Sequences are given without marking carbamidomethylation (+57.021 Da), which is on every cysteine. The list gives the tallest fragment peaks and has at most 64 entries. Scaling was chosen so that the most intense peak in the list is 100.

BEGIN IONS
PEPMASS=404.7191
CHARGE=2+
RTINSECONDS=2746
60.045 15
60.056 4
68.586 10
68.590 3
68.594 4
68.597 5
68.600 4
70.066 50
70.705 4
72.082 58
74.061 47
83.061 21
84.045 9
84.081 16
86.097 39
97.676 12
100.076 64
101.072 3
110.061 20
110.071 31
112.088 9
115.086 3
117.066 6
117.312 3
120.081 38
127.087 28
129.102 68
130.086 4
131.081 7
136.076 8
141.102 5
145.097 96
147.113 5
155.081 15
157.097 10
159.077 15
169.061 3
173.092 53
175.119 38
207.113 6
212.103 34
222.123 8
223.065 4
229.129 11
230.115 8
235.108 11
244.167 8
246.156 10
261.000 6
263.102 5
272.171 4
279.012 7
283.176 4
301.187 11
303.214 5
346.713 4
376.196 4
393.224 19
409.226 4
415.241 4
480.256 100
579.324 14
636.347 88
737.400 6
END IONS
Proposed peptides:
#1 ATGVSFAR, probability 0.99
PTMs: none; Calculated mass: 807.4239 Da; Precursor mass error: -0.3 ppm; Explained intensity: 64%; Bond coverage: 7 of 7; Source protein: Uncharacterized protein (LtaPh_2808600, A0A640KKI8); Neutral mass: 807.424 Da
Interpreted peaks: 175.119 [y1 +R], 246.156 [y2 +A], 393.224 [y3 +F], 480.256 [y4 +S], 579.324 [y5 +V], 636.347 [y6 +G], 737.400 [y7 +T], 173.092 [b2 +AT], 230.115 [b3 +G], 229.129 [y2-NH3], 376.196 [y3-NH3], 155.081 [b2-H2O], 212.103 [b3-H2O], 145.097 [a2], 129.102 [internal GV-CO], 131.081 [internal TG-CO], 157.097 [internal GV], 159.077 [internal TG], 207.113 [internal SF-CO], 235.108 [internal SF], 60.045 [imm. S], 72.082 [imm. V], 74.061 [imm. T], 112.088 [imm. R-NH3], 120.081 [imm. F]

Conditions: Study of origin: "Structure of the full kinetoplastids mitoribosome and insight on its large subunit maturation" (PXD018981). Organisms in this study: Leishmania tarentolae and Trypanosoma cruzi cruzi. Enzyme used for proteolysis: trypsin. Data were collected with HCD fragmentation on Q Exactive.